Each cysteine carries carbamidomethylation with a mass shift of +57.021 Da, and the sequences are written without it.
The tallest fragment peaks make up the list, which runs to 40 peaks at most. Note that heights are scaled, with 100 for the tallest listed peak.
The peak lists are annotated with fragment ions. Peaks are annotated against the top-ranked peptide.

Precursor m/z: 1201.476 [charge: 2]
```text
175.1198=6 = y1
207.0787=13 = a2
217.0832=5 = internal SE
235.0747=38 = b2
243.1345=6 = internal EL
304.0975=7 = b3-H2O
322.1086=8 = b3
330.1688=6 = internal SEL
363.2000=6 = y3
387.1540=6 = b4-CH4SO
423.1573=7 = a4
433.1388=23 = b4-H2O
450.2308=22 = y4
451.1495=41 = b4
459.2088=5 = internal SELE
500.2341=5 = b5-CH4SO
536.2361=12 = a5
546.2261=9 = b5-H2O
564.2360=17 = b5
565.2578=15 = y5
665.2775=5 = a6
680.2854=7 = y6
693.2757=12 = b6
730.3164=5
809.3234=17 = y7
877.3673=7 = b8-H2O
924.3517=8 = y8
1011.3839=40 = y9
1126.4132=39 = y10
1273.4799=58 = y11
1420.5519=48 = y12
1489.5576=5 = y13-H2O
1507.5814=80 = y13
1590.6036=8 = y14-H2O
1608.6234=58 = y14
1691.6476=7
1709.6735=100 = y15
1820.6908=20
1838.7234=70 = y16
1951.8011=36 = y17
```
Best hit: M(+15.99)SSELETTSFFDSDEDDSTSR
ID confidence: 99%
Also possible: none close
Modifications: oxidation on M1; Chemical formula: C96H144N24O46S; Theoretical neutral mass: 2400.9387 Da; Matched intensity: 96%; Neutral mass: 2400.937 Da; Specificity: one end was not made by the enzyme; Order not shown by the fragments: M1-S2, T19-S20

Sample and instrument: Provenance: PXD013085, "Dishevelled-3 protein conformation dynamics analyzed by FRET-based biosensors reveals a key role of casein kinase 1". Biological source: Homo sapiens. Conditions of this sample: strain: HEK293; material: immunoprecipitated FLAG-DVL3 gel band from cells; genotype: FLAG-DVL3 overexpression; extract: in-gel trypsin/chymotrypsin digest, unenriched; method: nanoLC-MS/MS DDA HCD, 65 min gradient. Digestion: trypsin. Peptides were fragmented with HCD.